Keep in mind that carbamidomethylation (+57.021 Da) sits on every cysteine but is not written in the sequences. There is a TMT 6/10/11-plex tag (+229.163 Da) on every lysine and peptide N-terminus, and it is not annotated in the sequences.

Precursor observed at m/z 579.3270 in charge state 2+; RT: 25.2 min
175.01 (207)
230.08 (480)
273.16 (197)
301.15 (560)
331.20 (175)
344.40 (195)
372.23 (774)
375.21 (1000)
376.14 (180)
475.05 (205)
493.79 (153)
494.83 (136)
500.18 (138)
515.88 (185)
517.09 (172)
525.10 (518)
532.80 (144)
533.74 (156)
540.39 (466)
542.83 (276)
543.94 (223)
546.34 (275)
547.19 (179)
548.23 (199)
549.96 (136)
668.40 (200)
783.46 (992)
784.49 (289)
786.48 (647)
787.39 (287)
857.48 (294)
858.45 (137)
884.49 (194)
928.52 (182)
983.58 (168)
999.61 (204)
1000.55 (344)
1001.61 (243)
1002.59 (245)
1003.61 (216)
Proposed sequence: AAPAQDTVR 99%
PTMs: only the fixed ones
Monoisotopic mass: 1156.6403 Da
Precursor error: -0.8 ppm
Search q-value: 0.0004
Ions assigned:
y3: 375.21
b6: 783.46
b2: 372.23
y7: 786.48
b1: 301.15
b4: 540.39
y8: 857.48
b6 iso1: 784.49
y7 iso1: 787.39
y1: 175.01
b5: 668.40
a1: 273.16
a2: 344.40
b7: 884.49
y3 iso1: 376.14
b8: 983.58
y8 iso1: 858.45

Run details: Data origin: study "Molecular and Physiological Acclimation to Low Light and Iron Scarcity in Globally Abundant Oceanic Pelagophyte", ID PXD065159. The sample originates from Pelagomonas calceolata. Recorded for this sample: strain: CCMP1756; material: cells; medium: Aquil synthetic seawater; mixed conditions: iron replete, deplete and resupply at high and low light, day and night, plus pooled reference; fraction: 9. Protease: trypsin. Run on LTQ Orbitrap Velos, fragmented with CID. Expect fragment mass errors of up to 0.5 m/z.